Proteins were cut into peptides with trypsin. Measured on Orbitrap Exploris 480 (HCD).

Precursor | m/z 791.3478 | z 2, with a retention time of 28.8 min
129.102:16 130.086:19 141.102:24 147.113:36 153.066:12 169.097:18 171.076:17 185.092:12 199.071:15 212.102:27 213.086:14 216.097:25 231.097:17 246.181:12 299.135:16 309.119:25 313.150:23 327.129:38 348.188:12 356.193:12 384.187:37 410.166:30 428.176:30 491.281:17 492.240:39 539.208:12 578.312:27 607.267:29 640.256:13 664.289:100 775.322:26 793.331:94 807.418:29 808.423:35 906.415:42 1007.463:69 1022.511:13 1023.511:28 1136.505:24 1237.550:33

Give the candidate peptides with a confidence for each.
ESQTETIEGN(+0.98)GSNSK, secure

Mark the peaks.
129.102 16 y1-H2O
130.086 19 y1-NH3
141.102 24 unknown
147.113 36 y1
153.066 12 unknown
169.097 18 unknown
171.076 17 unknown
185.092 12 unknown
199.071 15 b2-H2O
212.102 27 unknown
213.086 14 TE-H2O internal
216.097 25 SQ internal
231.097 17 TE internal
246.181 12 unknown
299.135 16 unknown
309.119 25 unknown
313.150 23 unknown
327.129 38 b3-H2O
348.188 12 y3
356.193 12 unknown
384.187 37 unknown
410.166 30 unknown
428.176 30 b4-H2O
491.281 17 unknown
492.240 39 y5
539.208 12 unknown
578.312 27 unknown
607.267 29 y6
640.256 13 unknown
664.289 100 y7
775.322 26 y8-H2O
793.331 94 y8
807.418 29 unknown
808.423 35 unknown
906.415 42 y9
1007.463 69 y10
1022.511 13 unknown
1023.511 28 unknown
1136.505 24 y11
1237.550 33 y12